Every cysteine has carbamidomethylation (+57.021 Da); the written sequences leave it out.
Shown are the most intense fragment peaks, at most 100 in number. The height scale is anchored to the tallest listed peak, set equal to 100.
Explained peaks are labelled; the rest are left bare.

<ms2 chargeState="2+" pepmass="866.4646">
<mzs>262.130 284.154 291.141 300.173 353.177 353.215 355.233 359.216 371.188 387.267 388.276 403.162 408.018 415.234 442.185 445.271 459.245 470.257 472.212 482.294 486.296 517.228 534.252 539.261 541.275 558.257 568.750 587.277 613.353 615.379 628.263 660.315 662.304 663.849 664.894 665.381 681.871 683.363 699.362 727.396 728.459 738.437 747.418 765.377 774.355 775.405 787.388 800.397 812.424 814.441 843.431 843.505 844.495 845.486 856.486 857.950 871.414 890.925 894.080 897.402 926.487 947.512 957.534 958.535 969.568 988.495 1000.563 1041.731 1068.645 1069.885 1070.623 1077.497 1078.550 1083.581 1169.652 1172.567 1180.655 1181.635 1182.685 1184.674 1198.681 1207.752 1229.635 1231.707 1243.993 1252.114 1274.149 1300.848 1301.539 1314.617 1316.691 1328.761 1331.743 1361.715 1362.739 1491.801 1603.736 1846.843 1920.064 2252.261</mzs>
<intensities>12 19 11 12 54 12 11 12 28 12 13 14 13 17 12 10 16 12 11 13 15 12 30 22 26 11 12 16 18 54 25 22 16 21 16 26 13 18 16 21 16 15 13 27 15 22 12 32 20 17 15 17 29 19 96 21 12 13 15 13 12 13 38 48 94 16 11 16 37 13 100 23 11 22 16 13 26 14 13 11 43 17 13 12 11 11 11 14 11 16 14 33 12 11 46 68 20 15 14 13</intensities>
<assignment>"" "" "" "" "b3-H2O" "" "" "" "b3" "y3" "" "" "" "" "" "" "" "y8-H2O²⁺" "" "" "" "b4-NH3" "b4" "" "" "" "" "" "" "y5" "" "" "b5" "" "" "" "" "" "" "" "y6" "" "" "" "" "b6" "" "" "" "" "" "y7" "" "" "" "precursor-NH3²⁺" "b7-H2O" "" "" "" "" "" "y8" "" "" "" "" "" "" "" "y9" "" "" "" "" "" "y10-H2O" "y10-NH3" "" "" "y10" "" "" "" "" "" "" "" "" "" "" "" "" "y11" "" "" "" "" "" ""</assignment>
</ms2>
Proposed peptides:
#1 ELQYQLNDIVELVR | confident, 99%
Elemental formula: C77H126N20O25
Theoretical neutral mass: 1730.9203 Da
Bonds covered: 8 of 13
Source protein: Dynein axonemal heavy chain 12 (Dnah12, Q3V0Q1)
Residues: 1135-1148
Protein's organism: Mus musculus
Precursor neutral mass: 1730.915 Da
Order not shown by the fragments: E1-Q3, V10-E11, L12-R14

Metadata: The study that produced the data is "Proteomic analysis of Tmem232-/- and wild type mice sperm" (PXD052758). The biological material was derived from Mus musculus. Conditions of this sample: material: sperm from caudal epididymis; time: 8 weeks old; multiplexed genotypes: Tmem232 knockout and wild type. The proteins were cleaved with trypsin. Spectra were acquired on timsTOF Pro. The software merged each recognised isotope cluster into one peak at charge 1.